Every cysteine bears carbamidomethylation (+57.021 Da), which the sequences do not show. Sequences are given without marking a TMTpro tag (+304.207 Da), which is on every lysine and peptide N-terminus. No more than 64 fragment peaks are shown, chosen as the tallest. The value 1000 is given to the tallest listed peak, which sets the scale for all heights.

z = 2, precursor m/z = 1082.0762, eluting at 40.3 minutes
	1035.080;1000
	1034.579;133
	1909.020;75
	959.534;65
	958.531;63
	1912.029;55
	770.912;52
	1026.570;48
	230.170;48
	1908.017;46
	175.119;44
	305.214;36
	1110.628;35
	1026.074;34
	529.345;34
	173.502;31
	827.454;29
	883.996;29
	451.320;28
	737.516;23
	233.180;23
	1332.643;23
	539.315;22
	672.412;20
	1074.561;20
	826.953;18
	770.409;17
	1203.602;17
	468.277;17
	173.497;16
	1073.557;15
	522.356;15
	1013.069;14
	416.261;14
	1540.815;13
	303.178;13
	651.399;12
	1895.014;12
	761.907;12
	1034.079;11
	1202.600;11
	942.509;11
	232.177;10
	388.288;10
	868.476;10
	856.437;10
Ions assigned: 451.320 = y1; 522.356 = y2; 651.399 = y3; 468.277 = b1; 539.315 = b2; 856.437 = b5; 1073.557 = parent-17^2; 305.214 = tag ion
Leading candidate: YASETLQAQSEEAK
Estimated probability: 90%
Next best: none in contention
Modified residues: only the fixed ones | Elemental formula: C81[13C]14H153N19[15N]4O33 | Calculated mass: 2162.1352 Da | Precursor error: +1.2 ppm | Bond coverage: 6 of 13 | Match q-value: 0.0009 | Protein match: Pre-mRNA-splicing factor ISY1 homolog (Isy1, Q6AYB3) | Species: Rattus norvegicus | Measured neutral mass: 2162.138 Da | Order taken from the database: S3-T5, L6-E11

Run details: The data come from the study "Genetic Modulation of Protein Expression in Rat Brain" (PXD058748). The sample derives from Rattus norvegicus. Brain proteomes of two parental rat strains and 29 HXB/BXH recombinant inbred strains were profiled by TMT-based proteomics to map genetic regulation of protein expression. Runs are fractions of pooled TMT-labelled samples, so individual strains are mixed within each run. The sample: material: whole brain. Proteins were digested with trypsin. The peptide ions were fragmented by HCD; the mass spectrometer was Orbitrap Fusion.